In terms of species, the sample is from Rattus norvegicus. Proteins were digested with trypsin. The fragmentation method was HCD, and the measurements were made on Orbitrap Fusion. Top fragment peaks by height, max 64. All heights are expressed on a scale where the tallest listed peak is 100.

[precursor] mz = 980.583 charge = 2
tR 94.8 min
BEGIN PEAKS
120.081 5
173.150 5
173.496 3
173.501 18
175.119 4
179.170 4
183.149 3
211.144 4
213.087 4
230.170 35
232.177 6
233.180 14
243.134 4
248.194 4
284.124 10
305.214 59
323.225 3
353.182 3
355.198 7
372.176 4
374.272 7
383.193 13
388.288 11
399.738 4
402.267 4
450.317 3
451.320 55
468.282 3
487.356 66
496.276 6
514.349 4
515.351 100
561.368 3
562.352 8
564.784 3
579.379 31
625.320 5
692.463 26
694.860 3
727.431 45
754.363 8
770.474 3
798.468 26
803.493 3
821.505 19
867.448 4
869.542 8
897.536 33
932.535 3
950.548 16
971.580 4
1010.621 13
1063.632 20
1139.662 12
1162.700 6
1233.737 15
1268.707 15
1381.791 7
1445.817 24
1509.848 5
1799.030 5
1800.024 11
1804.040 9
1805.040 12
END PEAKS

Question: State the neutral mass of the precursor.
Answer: 1959.151 Da, calculated as (m/z − 1.00728) × 2.

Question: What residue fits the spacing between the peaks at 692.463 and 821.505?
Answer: Difference 129.042, in line with glutamate (E) (residue mass 129.043).

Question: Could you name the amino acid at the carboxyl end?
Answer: Lysine (K).

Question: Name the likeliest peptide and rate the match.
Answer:
* [+304.2071]-PLPDAVLEELQK[+304.2071] [0.90]

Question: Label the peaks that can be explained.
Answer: internal LP-CO = 183.149, internal LP = 211.144, internal PD = 213.087, internal LE = 243.134, internal PDA = 284.124, intact tag = 305.214, internal LEE = 372.176, a(1) = 374.272, internal PDAV = 383.193, b(1) = 402.267, y(1) = 451.320, a(2) = 487.356, internal PDAVL = 496.276, b(2) = 515.351, y(2)-H2O = 561.368, y(2)-NH3 = 562.352, y(2) = 579.379, internal PDAVLE = 625.320, y(3) = 692.463, b(4) = 727.431, a(5) = 770.474, b(5) = 798.468, y(4)-H2O = 803.493, y(4) = 821.505, a(6) = 869.542, b(6) = 897.536, y(5)-H2O = 932.535, y(5) = 950.548, parent-H2O^2+ = 971.580, b(7) = 1010.621, y(6) = 1063.632, b(8) = 1139.662, y(7) = 1162.700, y(8) = 1233.737, b(9) = 1268.707, b(10) = 1381.791, y(10) = 1445.817, b(11) = 1509.848

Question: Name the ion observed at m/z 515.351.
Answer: At m/z 515.351 the ion is b(2), which denotes the first 2 residues (PL), charge 1+.

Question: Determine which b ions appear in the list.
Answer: b1, b2, b4, b5, b6, b7, b8, b9, b10 and b11.